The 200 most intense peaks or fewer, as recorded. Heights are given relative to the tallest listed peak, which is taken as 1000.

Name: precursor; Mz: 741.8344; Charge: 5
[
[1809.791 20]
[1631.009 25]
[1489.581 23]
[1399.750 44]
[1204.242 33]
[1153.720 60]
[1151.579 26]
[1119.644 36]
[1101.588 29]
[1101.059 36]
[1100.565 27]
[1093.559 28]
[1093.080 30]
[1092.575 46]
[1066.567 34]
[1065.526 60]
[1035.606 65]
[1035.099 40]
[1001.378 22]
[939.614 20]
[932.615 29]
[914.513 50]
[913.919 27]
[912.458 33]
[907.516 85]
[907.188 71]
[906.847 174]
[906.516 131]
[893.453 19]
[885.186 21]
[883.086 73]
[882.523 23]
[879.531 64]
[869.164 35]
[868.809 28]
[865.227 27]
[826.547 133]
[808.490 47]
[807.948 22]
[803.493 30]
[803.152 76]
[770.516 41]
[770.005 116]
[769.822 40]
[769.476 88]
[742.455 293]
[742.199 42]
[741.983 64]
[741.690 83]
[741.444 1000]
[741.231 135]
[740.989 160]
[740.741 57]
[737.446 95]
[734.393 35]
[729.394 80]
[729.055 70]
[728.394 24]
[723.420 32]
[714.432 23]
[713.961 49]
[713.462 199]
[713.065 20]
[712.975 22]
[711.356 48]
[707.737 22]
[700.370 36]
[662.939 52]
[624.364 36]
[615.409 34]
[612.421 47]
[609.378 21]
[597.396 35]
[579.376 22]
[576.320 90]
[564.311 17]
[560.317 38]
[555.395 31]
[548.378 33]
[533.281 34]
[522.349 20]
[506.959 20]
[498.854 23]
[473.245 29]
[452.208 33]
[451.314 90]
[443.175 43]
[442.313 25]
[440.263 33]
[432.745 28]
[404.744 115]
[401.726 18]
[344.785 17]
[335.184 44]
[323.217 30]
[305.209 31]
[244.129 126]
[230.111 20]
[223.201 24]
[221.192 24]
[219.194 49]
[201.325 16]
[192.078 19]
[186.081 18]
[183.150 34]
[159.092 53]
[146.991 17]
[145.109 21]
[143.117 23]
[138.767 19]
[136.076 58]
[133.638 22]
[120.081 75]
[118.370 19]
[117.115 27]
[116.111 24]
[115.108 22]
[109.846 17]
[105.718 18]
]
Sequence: [iTRAQ8plex]-VGYLAASQGFTPETDVILLTTNLLK[iTRAQ8plex]K[iTRAQ8plex]
Chance of being right: 0.99
Next best: none
Mods: an iTRAQ 8-plex tag on the N-terminus, an iTRAQ 8-plex tag on K25 and an iTRAQ 8-plex tag on K26
Molecular formula: C149[13C]21H282N39[15N]3O48
Theoretical neutral mass: 3704.1532 Da
Cleavages seen: 17 of 25
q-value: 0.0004
From protein: Uncharacterized protein (AP3delta, B7FQE6)
Position in protein: 81-106
Taxon: Phaeodactylum tricornutum
Residues the ladder does not order: V1-Y3, S7-F10, P12-D15
Assignments:
115.11	reporter ion
116.11	reporter ion
117.12	reporter ion
136.08	immonium Y
230.11	int(AAS)
305.21	cleaved tag
442.31	y2^2+
443.18	int(PETD)
451.31	y1
498.85	y3^2+
555.40	y4^2+
612.42	y5^2+
624.36	b3
662.94	y6^2+
713.46	y7^2+
713.96	y7^2+ isotope
737.45	b4
769.48	y15^3+
770.01	y8^2+
803.15	y16^3+
803.49	y16^3+ isotope
808.49	b5
826.55	y9^2+
879.53	b6
883.09	y10^2+
932.62	y11^2+
1153.72	y15^2+
1204.24	y16^2+
1399.75	b11

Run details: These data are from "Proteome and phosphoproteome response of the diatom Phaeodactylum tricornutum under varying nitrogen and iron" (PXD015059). Species: Phaeodactylum tricornutum. The sample: material: cells. Protein digestion was performed with trypsin. The instrument in this experiment was LTQ Orbitrap Velos.